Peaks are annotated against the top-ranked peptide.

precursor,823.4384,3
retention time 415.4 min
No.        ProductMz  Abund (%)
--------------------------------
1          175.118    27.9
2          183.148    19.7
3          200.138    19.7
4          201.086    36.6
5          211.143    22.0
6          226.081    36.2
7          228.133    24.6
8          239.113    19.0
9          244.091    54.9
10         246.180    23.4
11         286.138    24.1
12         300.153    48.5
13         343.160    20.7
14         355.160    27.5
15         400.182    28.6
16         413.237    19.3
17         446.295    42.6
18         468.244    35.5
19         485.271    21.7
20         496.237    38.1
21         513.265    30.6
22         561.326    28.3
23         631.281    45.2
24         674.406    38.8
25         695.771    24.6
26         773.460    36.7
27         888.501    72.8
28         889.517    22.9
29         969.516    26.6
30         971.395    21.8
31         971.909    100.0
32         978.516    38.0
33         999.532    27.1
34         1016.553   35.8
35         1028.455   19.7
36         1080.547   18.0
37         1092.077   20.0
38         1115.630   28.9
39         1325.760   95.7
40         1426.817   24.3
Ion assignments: y2 246.180, y4 446.295, y5 561.326, y6 674.406, y8 888.501, y9 1016.553, y10 1115.630, y12 1325.760, y13 1426.817, y17^2+ 978.516, y19^2+ 1092.077, b3 286.138, b4 400.182, b5 513.265, y9-17 999.532, y17-18^2+ 969.516, b5-17 496.237, a5 485.271, internal-PL-28 183.148, internal-NI-28 200.138, internal-PL 211.143, internal-EN-18 226.081, internal-NI 228.133, internal-HT 239.113, internal-EN 244.091, internal-VEN 343.160
Best hit: GVENIYTQHTPLVQDVLDSLVK
Est. probability: 99%
Precursor error: -1.0 ppm; Intensity explained: 64%; Backbone bonds with an ion: 12 of 21; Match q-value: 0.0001; Protein: Vacuolar protein sorting-associated protein 45 (TRIADDRAFT_22566, B3RRU0); Location: 457-478

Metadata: The material is from Trichoplax sp. H2. The sample: material: whole animals. Proteins were digested with trypsin. Fragmentation: HCD; instrument: Q Exactive.